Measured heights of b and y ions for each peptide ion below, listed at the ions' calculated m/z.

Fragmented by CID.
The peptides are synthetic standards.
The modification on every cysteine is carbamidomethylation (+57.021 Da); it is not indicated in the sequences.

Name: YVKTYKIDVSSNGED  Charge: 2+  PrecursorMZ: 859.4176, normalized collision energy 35
263.087	4	y2
320.109	2	y3
391.234	4	b3
434.152	7	y4
492.282	16	b4
506.279	4	b8^2+
521.184	13	y5
555.813	7	b9^2+
599.329	2	b10^2+
608.216	44	y6
613.780	9	y11^2+
655.345	27	b5
664.304	4	y12^2+
699.867	33	b12^2+
707.284	27	y7
728.378	93	b13^2+
777.886	9	y14^2+
783.440	42	b6
792.899	93	b14^2+
822.311	24	y8
896.524	53	b7
935.395	18	y9
1011.551	44	b8
1063.490	24	y10
1110.619	100	b9
1197.651	27	b10
1226.554	24	y11
1284.683	16	b11
1327.601	49	y12
1398.726	4	b12
1455.696	16	y13

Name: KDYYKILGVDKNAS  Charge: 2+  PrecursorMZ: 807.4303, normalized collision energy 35
244.129	5	b2
402.217	2	y8^2+
407.193	6	b3
419.225	15	y4
522.806	1	y10^2+
534.252	16	y5
540.808	1	b9^2+
570.256	9	b4
598.322	5	b10^2+
604.338	1	y11^2+
633.320	6	y6
662.369	11	b11^2+
685.869	14	y12^2+
690.342	30	y7
698.351	33	b5
719.390	23	b12^2+
743.383	25	y13^2+
754.909	100	b13^2+
811.435	8	b6
916.510	16	y9
924.519	31	b7
981.540	6	b8
1044.605	10	y10
1080.609	33	b9
1195.636	31	b10
1207.668	5	y11
1323.731	6	b11
1370.731	9	y12
1485.758	2	y13

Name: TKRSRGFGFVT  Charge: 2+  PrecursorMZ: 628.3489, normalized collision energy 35
219.134	6	y2
230.150	2	b2
343.706	5	b6^2+
386.251	6	b3
417.241	3	b7^2+
423.224	3	y4
435.727	2	y8^2+
445.751	9	b8^2+
473.283	3	b4
513.778	20	y9^2+
519.286	42	b9^2+
568.820	100	b10^2+
570.292	5	y5
577.825	92	y10^2+
686.406	3	b6
783.415	5	y7
870.447	28	y8
890.495	5	b8
1026.548	3	y9
1037.564	6	b9

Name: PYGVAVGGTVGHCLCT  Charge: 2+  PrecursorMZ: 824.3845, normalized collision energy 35
261.123	5	b2
280.096	8	y2
318.145	13	b3
393.180	2	y3
417.213	18	b4
474.207	1	y8^2+
488.250	26	b5
548.283	3	b12^2+
553.211	7	y4
580.763	2	y11^2+
587.319	42	b6
616.282	3	y12^2+
628.298	20	b13^2+
644.340	7	b7
665.816	4	y13^2+
684.840	23	b14^2+
690.270	11	y5
694.326	3	y14^2+
701.362	11	b8
747.291	44	y6
764.855	52	b15^2+
775.858	6	y15^2+
802.409	10	b9
846.360	13	y7
901.478	9	b10
947.407	9	y8
958.499	2	b11
1004.429	24	y9
1061.450	100	y10
1095.558	19	b12
1160.519	42	y11
1231.556	41	y12
1255.589	8	b13
1330.624	4	y13
1368.673	32	b14
1387.646	15	y14

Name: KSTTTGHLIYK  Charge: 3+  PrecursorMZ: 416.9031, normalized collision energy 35
147.113	6	y1
159.095	5	b3^2+
209.618	7	b4^2+
216.134	2	b2
268.676	2	y4^2+
288.653	4	b6^2+
310.176	8	y2
317.182	10	b3
337.205	8	y5^2+
357.182	100	b7^2+
365.716	6	y6^2+
423.260	6	y3
466.764	8	y8^2+
470.267	7	b9^2+
517.287	14	y9^2+
519.277	4	b5
536.344	26	y4
551.798	20	b10^2+
560.803	67	y10^2+
576.299	2	b6
673.403	2	y5
713.358	1	b7
730.425	3	y6
831.472	2	y7
932.520	2	y8

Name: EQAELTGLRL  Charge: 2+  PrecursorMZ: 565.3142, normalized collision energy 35
258.108	7	b2
288.203	57	y2
329.146	3	b3
401.287	15	y3
436.764	2	y8^2+
458.188	100	b4
499.767	39	b9^2+
500.793	3	y9^2+
559.356	83	y5
672.320	74	b6
801.483	26	y7
842.425	7	b8
872.520	12	y8
998.527	2	b9

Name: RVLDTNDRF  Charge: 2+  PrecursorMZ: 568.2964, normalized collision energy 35
256.177	2	b2
293.171	1	b5^2+
322.187	46	y2
369.261	8	b3
437.214	1	y3
484.288	100	b4
485.757	36	b8^2+
551.257	7	y4
585.336	3	b5
652.305	90	y5
699.378	5	b6
767.332	5	y6
814.405	52	b7
880.416	6	y7
979.484	7	y8

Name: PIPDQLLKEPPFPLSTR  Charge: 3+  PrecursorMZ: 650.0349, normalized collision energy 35
211.144	3	b2
457.758	10	y8^2+
517.798	2	b9^2+
566.324	2	b10^2+
573.336	5	y5
586.327	1	y10^2+
614.850	1	b11^2+
642.869	1	y11^2+
688.385	2	b12^2+
763.440	3	y13^2+
817.457	4	y7
869.480	100	y15^2+
905.545	1	b8
914.509	3	y8
1034.588	4	b9